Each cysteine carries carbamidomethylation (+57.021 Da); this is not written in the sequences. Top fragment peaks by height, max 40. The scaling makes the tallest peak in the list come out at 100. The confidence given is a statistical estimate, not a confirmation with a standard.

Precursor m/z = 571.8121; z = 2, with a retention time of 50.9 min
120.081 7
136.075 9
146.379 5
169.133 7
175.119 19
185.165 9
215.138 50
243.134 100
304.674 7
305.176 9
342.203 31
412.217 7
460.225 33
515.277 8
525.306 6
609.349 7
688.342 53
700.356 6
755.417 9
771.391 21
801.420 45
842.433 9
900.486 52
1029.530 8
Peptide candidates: {"IEVLDLGNNR": "99%"}
Elemental formula: C48H83N15O17; Mass error: +0.4 ppm; Neutral mass: 1141.610 Da; Order not shown by the fragments: D5-L6, G7-N9
Ions assigned:
120.081 7 unknown
136.075 9 unknown
146.379 5 unknown
169.133 7 unknown
175.119 19 y1
185.165 9 unknown
215.138 50 a2
243.134 100 b2
304.674 7 unknown
305.176 9 unknown
342.203 31 b3
412.217 7 unknown
460.225 33 y4
515.277 8 unknown
525.306 6 unknown
609.349 7 unknown
688.342 53 y6
700.356 6 unknown
755.417 9 unknown
771.391 21 unknown
801.420 45 y7
842.433 9 unknown
900.486 52 y8
1029.530 8 y9

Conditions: The sample: organism: Medusavirus; material: purified virus particles; extract: whole virion proteins, tryptic digest; genome: AP018495. Protein digestion was performed with trypsin. Instrument: Q Exactive Plus.